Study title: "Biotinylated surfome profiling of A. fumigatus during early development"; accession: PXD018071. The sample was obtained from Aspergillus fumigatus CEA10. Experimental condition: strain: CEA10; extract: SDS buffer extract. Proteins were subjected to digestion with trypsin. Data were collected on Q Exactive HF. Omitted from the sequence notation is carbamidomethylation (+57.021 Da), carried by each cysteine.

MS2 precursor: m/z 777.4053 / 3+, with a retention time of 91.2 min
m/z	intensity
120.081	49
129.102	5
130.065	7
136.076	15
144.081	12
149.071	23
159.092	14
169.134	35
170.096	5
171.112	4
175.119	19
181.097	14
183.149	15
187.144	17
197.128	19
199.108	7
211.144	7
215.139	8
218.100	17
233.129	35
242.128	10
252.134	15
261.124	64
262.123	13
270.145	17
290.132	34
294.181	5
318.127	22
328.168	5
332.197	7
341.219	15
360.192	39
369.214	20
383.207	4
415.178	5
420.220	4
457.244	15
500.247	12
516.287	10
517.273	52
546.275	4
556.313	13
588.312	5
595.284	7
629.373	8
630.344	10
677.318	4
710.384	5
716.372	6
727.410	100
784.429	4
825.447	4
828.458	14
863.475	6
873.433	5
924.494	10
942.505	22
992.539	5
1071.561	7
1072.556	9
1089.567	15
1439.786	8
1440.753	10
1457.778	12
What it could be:
1. WMPVPYVPTAVFNTPLPSSAR (confidence 99%)
Modifications: none | Chemical formula: C110H164N26O28S | Precursor mass error: +0.5 ppm | Matched intensity: 78% | Bond coverage: 12 of 20 | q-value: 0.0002 | Protein: Uncharacterized protein (KXV57_008776, A0A8H4HK76) | Protein's organism: Aspergillus fumigatus | Measured neutral mass: 2329.194 Da | Order not shown by the fragments: V4-V7, P8-T9, A10-V11, P15-L16, S18-A20
Ion assignments: 120.081 F immonium, 136.076 Y immonium, 159.092 W immonium, 169.134 int(PV-CO), 171.112 int(AV), 175.119 y1+, 181.097 int(PT-H2O), 183.149 int(PL-CO), 197.128 int(PV), 199.108 int(PT), 211.144 int(PL), 233.129 int(PY-CO), 252.134 int(PTA-H2O), 261.124 int(PY), 270.145 int(PTA), 290.132 a2+, 294.181 int(PVP), 318.127 b2+, 328.168 int(MPV), 360.192 int(VPY), 369.214 int(VPTA), 415.178 b3+, 420.220 y4+, 457.244 int(PVPY), 500.247 y5-NH3+, 517.273 y5+, 556.313 int(PVPYV), 630.344 y12++, 710.384 y7-NH3+, 727.410 y7+, 828.458 y8+, 873.433 b7+, 924.494 y9-H2O+, 942.505 y9+, 1071.561 y10-H2O+, 1072.556 y20++, 1089.567 y10+, 1440.753 y14-NH3+, 1457.778 y14+